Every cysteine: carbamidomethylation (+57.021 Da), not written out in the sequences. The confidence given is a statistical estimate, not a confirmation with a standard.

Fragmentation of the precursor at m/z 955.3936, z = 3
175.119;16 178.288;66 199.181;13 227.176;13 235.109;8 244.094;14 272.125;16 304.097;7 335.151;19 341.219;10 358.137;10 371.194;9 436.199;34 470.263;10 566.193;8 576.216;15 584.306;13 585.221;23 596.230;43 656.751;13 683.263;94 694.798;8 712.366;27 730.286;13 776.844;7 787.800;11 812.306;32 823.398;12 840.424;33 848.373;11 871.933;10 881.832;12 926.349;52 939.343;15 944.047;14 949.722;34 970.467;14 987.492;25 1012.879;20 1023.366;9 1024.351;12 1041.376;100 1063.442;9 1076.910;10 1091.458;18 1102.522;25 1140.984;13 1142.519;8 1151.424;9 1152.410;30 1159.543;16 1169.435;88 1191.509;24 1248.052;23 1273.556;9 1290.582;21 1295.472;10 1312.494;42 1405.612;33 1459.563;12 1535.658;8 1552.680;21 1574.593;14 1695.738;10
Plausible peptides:
#1 IINENQQFDGMDFE[Methyl]QDNESCTCR - fairly high, 90%
Monoisotopic mass: 2863.1484 Da
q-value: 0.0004
Observed mass: 2863.159 Da
Fragment ions: 175.119: y1, 199.181: a2, 227.176: b2, 244.094: int NE, 272.125: int E[Methyl]Q, 304.097: int DGM, 335.151: y2, 341.219: b3, 358.137: int NEN, 436.199: y3, 470.263: b4, 576.216: y9-H2O^2, 584.306: b5, 585.221: y9^2, 596.230: y4, 656.751: y10^2, 683.263: y5, 712.366: b6, 730.286: y11^2, 787.800: y12^2, 812.306: y6, 823.398: b7-NH3, 840.424: b7, 881.832: y14^2, 926.349: y7, 939.343: y15^2, 949.722: prec-NH3^3, 970.467: b8-NH3, 987.492: b8, 1012.879: y16^2, 1023.366: y8-H2O, 1024.351: y8-NH3, 1041.376: y8, 1076.910: y17^2, 1102.522: b9, 1142.519: b10-NH3, 1151.424: y9-H2O, 1152.410: y9-NH3, 1159.543: b10, 1169.435: y9, 1273.556: b11-NH3, 1290.582: b11, 1295.472: y10-NH3, 1312.494: y10, 1405.612: b12, 1459.563: y11, 1535.658: b13-NH3, 1552.680: b13, 1574.593: y12, 1695.738: b14

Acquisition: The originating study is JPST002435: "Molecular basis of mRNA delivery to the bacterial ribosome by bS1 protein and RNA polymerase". The biological material was derived from Escherichia coli. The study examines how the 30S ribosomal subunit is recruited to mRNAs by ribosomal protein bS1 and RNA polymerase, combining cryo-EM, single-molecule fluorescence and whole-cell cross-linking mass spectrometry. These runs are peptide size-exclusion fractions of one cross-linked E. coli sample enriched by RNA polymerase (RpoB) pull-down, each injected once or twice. Conditions of this sample: fraction: peptide SEC fraction 8. Protein cleavage by trypsin. Precursors were fragmented using HCD; instrument: Orbitrap Fusion Lumos.